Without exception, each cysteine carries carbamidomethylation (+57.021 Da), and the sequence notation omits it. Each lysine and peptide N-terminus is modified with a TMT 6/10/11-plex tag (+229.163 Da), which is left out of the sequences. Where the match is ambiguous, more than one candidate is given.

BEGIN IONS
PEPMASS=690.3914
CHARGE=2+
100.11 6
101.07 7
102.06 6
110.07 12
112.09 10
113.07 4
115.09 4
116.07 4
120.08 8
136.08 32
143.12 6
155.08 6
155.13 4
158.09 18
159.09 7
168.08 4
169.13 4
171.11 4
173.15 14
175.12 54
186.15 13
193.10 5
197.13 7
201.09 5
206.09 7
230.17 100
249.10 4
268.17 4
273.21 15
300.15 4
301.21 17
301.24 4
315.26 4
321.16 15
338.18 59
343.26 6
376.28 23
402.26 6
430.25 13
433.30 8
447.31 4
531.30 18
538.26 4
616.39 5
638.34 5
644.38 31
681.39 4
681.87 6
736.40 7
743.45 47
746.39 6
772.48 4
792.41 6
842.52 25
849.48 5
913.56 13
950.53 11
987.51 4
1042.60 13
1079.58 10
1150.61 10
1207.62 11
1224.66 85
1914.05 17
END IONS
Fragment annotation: y1 +R = 175.12, y2 +Y = 338.18, y4 +AE = 538.26, y6 +VV = 736.40, y7 +I = 849.48, y8 +T = 950.53, y9 +Q[Deamidated] = 1079.58, b1 +A = 301.21, b2 +Q[Deamidated] = 430.25, b3 +T = 531.30, b4 +I = 644.38, b5 +V = 743.45, b6 +V = 842.52, b7 +A = 913.56, b8 +E = 1042.60, y1-NH3 = 158.09, y2-NH3 = 321.16, a1 = 273.21, a2 = 402.26, a4 = 616.39, precursor-H2O²⁺ = 681.39, internal-VA-CO = 143.12, internal-VA = 171.11, internal-AE = 201.09, imm E = 102.06, imm R-NH3 = 112.09, imm Y = 136.08, tag ion = 230.17
Sequences that fit:
* AQ[Deamidated]TIVVAEYR (prob. 99%)
Modified residues: deamidation on Q2
Theoretical neutral mass: 1378.7659 Da
Precursor mass error: +1.7 ppm
Cleavages seen: 9 of 9

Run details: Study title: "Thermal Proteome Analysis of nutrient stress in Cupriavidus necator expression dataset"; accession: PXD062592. The biological source of the sample is Cupriavidus necator H16. Experimental condition: strain: H16; material: cells. Proteins were subjected to digestion with trypsin. Spectra were acquired on Q Exactive. The software merged each recognised isotope cluster into one peak at charge 1.